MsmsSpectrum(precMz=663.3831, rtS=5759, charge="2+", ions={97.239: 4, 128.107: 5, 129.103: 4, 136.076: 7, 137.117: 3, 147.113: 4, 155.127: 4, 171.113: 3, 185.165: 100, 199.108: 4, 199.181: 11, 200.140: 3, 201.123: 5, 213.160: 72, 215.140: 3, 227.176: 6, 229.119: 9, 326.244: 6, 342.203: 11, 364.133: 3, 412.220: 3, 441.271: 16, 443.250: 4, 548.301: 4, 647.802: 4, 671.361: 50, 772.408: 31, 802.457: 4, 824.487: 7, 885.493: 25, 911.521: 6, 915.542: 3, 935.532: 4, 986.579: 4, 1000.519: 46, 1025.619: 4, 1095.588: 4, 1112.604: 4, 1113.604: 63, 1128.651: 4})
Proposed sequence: VILDLTPNYAAK(+8)
Match confidence: very strong, 99%
Next best: nothing close
Modified residues: a heavy SILAC label on K12
Calculated monoisotopic mass: 1324.7482 Da
Precursor error: +2.6 ppm
Cleavages seen: 6 of 11
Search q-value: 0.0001
Source protein: alpha-glucosidase (CD98hc, A0A0B4KGE4)
Location: 247-258
Protein's organism: Drosophila melanogaster
Peak identities:
136.076: Y immonium
137.117: y1-H2O
155.127: y1
171.113: int. TP-CO
185.165: a2
199.108: int. TP
199.181: int. IL-CO
201.123: int. LD-CO
213.160: b2
215.140: int. LT
227.176: int. IL
229.119: int. LD
326.244: b3
342.203: int. ILD
441.271: b4
443.250: y8++
548.301: y10-H2O++
671.361: y6
772.408: y7
885.493: y8
1000.519: y9
1095.588: y10-H2O
1113.604: y10

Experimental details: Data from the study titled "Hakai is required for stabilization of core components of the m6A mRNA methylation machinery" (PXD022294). The origin of the sample is Drosophila melanogaster. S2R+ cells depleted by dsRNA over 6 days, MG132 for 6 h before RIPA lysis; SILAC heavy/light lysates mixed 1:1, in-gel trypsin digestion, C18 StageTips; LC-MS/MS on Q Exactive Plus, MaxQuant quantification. Conditions of this sample: strain: S2R+; material: cells; silac mix: Hakai knockdown (heavy) vs lacZ control knockdown (light), forward. Proteolysis: trypsin. Run on Q Exactive Plus, fragmented with HCD.